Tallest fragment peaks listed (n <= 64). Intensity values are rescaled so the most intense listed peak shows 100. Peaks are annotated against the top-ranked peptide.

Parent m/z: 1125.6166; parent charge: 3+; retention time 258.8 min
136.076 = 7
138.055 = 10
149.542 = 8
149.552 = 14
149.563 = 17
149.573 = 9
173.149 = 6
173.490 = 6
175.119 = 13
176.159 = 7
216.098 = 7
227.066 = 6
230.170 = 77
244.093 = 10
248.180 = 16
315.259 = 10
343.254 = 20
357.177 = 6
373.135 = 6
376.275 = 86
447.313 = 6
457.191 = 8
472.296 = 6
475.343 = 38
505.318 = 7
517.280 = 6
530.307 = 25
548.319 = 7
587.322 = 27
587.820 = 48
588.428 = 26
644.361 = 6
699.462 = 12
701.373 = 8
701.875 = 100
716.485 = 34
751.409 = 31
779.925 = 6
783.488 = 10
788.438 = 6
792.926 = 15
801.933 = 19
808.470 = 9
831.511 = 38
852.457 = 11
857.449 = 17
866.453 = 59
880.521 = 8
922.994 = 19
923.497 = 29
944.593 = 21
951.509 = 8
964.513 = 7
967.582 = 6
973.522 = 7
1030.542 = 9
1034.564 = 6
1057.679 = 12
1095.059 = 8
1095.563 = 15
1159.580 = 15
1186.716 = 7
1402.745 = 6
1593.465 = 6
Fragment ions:
376.275,y(1)
475.343,y(2)
588.428,y(3)
716.485,y(4)
831.511,y(5)
1057.679,y(7)
1186.716,y(8)
343.254,b(1)
472.296,b(2)
587.322,b(3)
530.307,b(5)^2
587.820,b(6)^2
644.361,b(7)^2
1402.745,b(8)
701.875,b(8)^2
751.409,b(9)^2
801.933,b(10)^2
866.453,b(11)^2
922.994,b(12)^2
973.522,b(13)^2
1030.542,b(14)^2
1095.059,b(15)^2
1159.580,b(16)^2
699.462,y(4)-NH3
792.926,b(10)-H2O^2
857.449,b(11)-H2O^2
964.513,b(13)-H2O^2
315.259,a(1)
216.098,int(TN)
244.093,int(NE)
357.177,int(LDQ)
373.135,int(NEE)
230.170,whole tag
923.497,b(12)^2 iso1
1095.563,b(15)^2 iso1
Best hit: (+229.16)-LEDK(+229.16)DDLDVTELTNEELLDQLVK(+229.16) (firm, 99%)
Modified residues: a TMT 6/10/11-plex tag on the N-terminus, a TMT 6/10/11-plex tag on K4 and a TMT 6/10/11-plex tag on K23 | Molecular formula: C139[13C]12H251N30[15N]3O52 | Mass error: -1.3 ppm | Intensity explained: 77% | Backbone bonds with an ion: 20 of 22 | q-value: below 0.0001 | Residues whose order the peaks leave open: K4-D5

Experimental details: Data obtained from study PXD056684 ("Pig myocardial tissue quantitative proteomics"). The material is from Sus scrofa domesticus. Sample details: strain: Large White; material: myocardial tissue. The peptides result from digestion with trypsin. Run on Orbitrap Fusion, fragmented with HCD.